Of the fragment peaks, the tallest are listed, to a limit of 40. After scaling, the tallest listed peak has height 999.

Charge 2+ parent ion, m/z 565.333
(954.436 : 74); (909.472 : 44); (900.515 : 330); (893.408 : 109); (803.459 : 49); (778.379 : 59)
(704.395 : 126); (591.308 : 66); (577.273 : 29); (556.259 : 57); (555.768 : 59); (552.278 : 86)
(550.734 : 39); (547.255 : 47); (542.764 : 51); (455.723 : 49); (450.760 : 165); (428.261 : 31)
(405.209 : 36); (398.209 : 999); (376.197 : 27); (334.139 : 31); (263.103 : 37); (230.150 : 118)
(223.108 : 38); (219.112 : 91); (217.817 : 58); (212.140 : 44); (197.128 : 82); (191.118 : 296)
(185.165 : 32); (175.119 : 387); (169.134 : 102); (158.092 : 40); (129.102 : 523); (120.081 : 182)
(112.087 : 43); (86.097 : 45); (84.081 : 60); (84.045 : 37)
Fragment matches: y1+ 175.119, y5+ 591.308, y6+ 704.395, y7+ 803.459, y8+ 900.515, y8++ 450.760, b2+ 230.150, y1-NH3+ 158.092, b2-H2O+ 212.140, imm(E-H2O) 84.045, imm(K-NH3) 84.081, imm(L/I) 86.097, imm(R-NH3) 112.087
Peptide call: TKPVLSSLER
Probability: 99%
Lower-ranked matches: n/a
Intensity explained: 32%
Organism: Mus musculus
Precursor neutral mass: 1128.651 Da
Order not fixed by the main ion series: T1-K2, S6-E9

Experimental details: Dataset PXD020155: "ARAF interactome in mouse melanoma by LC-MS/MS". The sample comes from Mus musculus. Experimental condition: strain: NRAS-mutated mouse melanoma cells; material: cultured melanoma cells; medium: HAM F-12 with 10% fetal bovine serum; extract: anti-ARAF immunoprecipitation, on-bead tryptic digest. The sample was digested using trypsin. Note that the data were acquired on Q Exactive HF-X with HCD fragmentation.